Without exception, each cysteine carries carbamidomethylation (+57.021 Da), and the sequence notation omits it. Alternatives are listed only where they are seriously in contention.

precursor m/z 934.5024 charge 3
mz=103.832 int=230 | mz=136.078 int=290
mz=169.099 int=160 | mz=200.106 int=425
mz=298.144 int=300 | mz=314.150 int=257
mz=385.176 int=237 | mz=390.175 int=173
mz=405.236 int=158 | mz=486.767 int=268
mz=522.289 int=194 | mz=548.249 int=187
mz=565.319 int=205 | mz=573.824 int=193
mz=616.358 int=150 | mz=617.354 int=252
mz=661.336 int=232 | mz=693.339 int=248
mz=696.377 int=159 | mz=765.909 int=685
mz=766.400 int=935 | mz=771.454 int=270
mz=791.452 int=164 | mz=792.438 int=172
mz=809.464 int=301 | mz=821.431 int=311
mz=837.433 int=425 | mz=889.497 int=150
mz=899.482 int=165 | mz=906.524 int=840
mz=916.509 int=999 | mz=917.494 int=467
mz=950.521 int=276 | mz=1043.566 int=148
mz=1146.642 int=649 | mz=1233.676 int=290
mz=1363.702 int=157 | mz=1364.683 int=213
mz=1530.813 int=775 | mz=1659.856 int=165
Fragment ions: y5 565.319, y8 766.400, y9 837.433, y10 950.521, y12 1146.642, y12^2+ 573.824, y13 1233.676, y16 1530.813, y16^2+ 765.909, y17 1659.856, b2 200.106, b3 314.150, b7 696.377, b8 809.464, b10 1043.566, y17-H2O^2+ 821.431, b8-H2O 791.452, b8-NH3 792.438, internal-PA 169.099, internal-EPA 298.144, internal-PAES 385.176, immonium Y 136.078
Best hit: QANPATLIYAVEPAESPVLAGGSPSPHK (0.90)
Mods: none | Cleavages seen: 13 of 27 | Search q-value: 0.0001 | Source protein: Cysteine synthase (cysK, A0AAW8R609) | Position in protein: 193-220

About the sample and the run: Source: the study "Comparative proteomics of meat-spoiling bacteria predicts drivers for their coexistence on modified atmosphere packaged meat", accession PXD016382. Recorded for this sample: material: bacterial cells; medium: meat simulation medium; time: exponential growth phase. Enzyme: trypsin. Recorded with HCD fragmentation (instrument: Q Exactive HF-X).